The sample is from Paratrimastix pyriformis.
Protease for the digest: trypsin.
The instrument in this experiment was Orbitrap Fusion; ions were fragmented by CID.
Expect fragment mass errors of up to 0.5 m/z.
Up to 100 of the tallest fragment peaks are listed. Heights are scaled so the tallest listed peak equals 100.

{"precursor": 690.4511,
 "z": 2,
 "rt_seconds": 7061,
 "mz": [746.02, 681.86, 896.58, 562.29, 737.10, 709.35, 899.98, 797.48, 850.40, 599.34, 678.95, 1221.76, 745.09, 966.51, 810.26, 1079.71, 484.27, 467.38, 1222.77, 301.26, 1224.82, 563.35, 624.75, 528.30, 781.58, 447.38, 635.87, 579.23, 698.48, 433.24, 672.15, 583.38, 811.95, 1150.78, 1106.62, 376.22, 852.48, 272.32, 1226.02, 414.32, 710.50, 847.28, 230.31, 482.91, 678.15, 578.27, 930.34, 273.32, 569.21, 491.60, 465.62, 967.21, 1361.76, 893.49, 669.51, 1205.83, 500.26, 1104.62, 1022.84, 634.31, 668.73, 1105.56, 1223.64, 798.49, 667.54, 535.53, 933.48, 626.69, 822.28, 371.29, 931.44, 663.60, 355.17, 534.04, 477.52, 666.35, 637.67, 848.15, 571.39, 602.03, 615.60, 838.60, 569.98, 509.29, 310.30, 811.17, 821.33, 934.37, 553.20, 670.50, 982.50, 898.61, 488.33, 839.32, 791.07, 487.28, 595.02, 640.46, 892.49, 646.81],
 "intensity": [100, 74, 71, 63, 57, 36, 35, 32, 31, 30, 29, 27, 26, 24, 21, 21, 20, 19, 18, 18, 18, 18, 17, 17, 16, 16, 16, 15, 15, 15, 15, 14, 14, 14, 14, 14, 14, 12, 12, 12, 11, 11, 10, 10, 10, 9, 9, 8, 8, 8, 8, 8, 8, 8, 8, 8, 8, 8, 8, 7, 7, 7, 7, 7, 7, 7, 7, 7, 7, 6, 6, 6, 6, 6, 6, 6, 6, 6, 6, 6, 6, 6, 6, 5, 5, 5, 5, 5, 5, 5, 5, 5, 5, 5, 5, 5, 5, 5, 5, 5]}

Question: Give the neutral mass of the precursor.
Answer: Result 1378.888 Da; calc: (m/z − 1.00728) × 2.

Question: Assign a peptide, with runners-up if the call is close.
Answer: [+229.1629]-ALNAVVVPLVR
Posterior probability: 99%
Alternatives: -

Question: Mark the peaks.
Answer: 484.27 is y4+ | 583.38 is y5+ +V | 781.58 is y7+ +VV | 852.48 is y8+ +A | 966.51 is y9+ +N | 1079.71 is y10+ +L | 301.26 is b1+ +[+229.1629]-A | 414.32 is b2+ +L | 528.30 is b3+ +N | 599.34 is b4+ +A | 698.48 is b5+ +V | 797.48 is b6+ +V | 896.58 is b7+ +V | 1106.62 is b9+ +PL | 1205.83 is b10+ +V | 500.26 is a3+ | 571.39 is a4+ | 681.86 is precursor-H2O++ | 798.49 is b6+ 13C